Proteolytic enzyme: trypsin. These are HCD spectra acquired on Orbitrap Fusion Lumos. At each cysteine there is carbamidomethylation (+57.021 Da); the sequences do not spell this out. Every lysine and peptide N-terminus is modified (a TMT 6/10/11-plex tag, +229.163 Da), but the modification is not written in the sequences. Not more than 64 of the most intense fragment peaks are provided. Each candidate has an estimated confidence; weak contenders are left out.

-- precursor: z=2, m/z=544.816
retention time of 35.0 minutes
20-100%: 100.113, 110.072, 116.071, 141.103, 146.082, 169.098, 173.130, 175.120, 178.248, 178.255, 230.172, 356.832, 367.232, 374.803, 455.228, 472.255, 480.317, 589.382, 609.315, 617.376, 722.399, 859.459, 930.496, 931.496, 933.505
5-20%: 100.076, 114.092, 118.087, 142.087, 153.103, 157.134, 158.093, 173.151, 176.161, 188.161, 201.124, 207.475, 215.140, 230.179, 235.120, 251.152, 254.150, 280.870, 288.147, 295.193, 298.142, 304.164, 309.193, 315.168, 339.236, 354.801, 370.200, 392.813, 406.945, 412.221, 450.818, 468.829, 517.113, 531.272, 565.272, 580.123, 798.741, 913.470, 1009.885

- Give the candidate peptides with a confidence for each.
  HLHPAER
Posterior probability: 98%

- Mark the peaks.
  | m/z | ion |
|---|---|
| 175.120 | y(1) |
| 304.164 | y(2) |
| 472.255 | y(4) |
| 609.315 | y(5) |
| 722.399 | y(6) |
| 367.232 | b(1) |
| 480.317 | b(2) |
| 617.376 | b(3) |
| 158.093 | y(1)-NH3 |
| 455.228 | y(4)-NH3 |
| 339.236 | a(1) |
| 589.382 | a(3) |
| 298.142 | int. PAE |
| 110.072 | H immonium |
| 230.172 | whole tag |

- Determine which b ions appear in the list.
  b1, b2 and b3.

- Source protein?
  Tetraprenyl-beta-curcumene synthase (Dhaf_3343, B8G2L1), residues 176 to 182.

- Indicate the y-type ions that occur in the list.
  y1, y2, y4, y5 and y6.